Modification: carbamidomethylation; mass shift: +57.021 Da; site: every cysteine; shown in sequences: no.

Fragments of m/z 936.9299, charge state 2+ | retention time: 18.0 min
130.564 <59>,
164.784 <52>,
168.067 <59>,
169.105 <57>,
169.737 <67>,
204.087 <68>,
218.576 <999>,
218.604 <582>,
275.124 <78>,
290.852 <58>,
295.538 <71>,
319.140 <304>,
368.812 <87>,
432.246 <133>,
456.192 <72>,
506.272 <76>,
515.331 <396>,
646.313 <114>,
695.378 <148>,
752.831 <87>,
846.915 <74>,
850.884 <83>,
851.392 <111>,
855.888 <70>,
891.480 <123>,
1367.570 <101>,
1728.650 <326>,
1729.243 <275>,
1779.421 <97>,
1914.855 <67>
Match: TAPVHHHEELHEHHY [0.90]
Modified residues: none
Monoisotopic mass: 1871.8452 Da
Precursor error: +0.0 ppm
Explained intensity: 17%
Protein: Cuticular protein 66Cb (Cpr66Cb, Q9VSH7)
Residues: 148-162
Residues whose order the peaks leave open: T1-A2, P3-V4, H6-E12, H14-Y15
Interpreted peaks:
319.14: y(2)
456.19: y(3)
1367.57: y(10)
752.83: y(11)^2
850.88: y(13)^2
506.27: b(5)
851.39: y(13)^2+i

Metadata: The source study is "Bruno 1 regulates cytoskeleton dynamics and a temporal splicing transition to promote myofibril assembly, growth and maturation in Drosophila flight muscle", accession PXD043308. The biological material was derived from Drosophila melanogaster. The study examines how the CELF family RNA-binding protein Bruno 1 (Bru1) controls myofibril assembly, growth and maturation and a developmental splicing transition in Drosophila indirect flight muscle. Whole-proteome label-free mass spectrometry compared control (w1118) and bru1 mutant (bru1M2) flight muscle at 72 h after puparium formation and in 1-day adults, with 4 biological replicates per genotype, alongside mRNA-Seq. The sample: material: flight muscle. The protease here was trypsin. Acquisition details: instrument Q Exactive HF, fragmentation HCD.